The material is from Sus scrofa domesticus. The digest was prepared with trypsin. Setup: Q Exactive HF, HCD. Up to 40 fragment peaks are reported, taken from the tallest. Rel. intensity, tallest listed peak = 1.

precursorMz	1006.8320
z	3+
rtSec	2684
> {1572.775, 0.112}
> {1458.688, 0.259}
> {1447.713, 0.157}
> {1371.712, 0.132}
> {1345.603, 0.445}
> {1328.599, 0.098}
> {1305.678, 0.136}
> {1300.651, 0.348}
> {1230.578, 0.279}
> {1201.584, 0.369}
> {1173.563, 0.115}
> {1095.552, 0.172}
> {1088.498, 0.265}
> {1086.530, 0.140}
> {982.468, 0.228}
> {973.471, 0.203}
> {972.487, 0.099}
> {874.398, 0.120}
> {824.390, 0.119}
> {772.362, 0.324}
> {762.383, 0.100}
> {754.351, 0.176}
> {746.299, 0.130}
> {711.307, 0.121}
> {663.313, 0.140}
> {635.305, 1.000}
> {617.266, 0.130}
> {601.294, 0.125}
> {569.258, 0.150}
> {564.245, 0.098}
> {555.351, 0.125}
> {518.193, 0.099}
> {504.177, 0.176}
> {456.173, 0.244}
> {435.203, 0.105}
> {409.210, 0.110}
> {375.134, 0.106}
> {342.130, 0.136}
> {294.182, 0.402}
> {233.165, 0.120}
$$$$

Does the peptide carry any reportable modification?
Yes. The peptide carries the following: carbamidomethylation on C3.

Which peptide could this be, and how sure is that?
VDC(cam)EIEKVDLVFLLDGSNSIHPEDFK [very high]

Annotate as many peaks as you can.
y2: 294.18
PED internal: 342.13
b3: 375.13
y3: 409.21
b4: 504.18
DC(cam)EI internal: 518.19
b10(2+): 601.29
b5: 617.27
y5: 635.31
b6: 746.30
y6-H2O: 754.35
y6: 772.36
b7: 874.40
y8: 972.49
b8: 973.47
y9: 1086.53
b9: 1088.50
y10: 1173.56
b10: 1201.58
y11: 1230.58
b11: 1300.65
y12: 1345.60
b12: 1447.71
y13: 1458.69

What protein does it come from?
Collagen type VI alpha 6 chain (COL6A6, A0A4X1UYQ5), residues 990 to 1015; it is shared, with other genes numbering 8.

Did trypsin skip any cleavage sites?
1 skipped, after K7.

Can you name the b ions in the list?
b3, b4, b5, b6, b7, b8, b9, b10, b11 and b12.